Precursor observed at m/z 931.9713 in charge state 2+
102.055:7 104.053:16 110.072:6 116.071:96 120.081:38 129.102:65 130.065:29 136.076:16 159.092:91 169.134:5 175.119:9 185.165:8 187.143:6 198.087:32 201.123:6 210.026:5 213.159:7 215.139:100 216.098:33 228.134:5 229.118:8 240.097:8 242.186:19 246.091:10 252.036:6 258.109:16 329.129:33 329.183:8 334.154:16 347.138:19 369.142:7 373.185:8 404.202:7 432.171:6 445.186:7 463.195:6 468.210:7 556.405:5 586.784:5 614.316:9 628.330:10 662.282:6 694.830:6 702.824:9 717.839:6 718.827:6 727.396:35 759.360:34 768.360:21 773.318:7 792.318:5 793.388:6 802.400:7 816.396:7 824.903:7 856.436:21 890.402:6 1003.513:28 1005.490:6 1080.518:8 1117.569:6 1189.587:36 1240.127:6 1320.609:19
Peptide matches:
- LKEQEVEFWMNTIVP (99%)
Theoretical neutral mass: 1861.9284 Da | Backbone bonds with an ion: 10 of 14 | Precursor neutral mass: 1861.928 Da | Stretches of unproven order: L1-K2, E3-E5, M10-N11
Peaks accounted for: 116.07 = y1, 215.14 = y2, 242.19 = b2, 628.33 = b5, 727.40 = b6, 856.44 = b7, 1003.51 = b8, 1189.59 = b9, 717.84 = b11++, 768.36 = b12++, 824.90 = b13++, 586.78 = b9-NH3++, 759.36 = b12-H2O++, 816.40 = b13-NH3++, 185.17 = int IV-CO, 198.09 = int NT-H2O, 201.12 = int EV-CO, 213.16 = int IV, 216.10 = int NT, 229.12 = int EV, 240.10 = int EQ-H2O, 246.09 = int MN, 258.11 = int EQ, 329.13 = int MNT-H2O, 329.18 = int NTI, 334.15 = int FW, 347.14 = int MNT, 432.17 = int WMN, 445.19 = int EFW-H2O, 463.20 = int EFW, 102.06 = imm(E), 104.05 = imm(M), 120.08 = imm(F), 159.09 = imm(W)

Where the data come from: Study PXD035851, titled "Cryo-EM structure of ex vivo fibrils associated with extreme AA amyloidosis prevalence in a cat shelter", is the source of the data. Species of origin: Felis catus. Experimental condition: strain: domestic short hair; material: kidney; health: AA amyloidosis with renal failure; setting: animal shelter. Proteins were proteolysed with trypsin. Acquisition details: instrument Q Exactive, fragmentation HCD.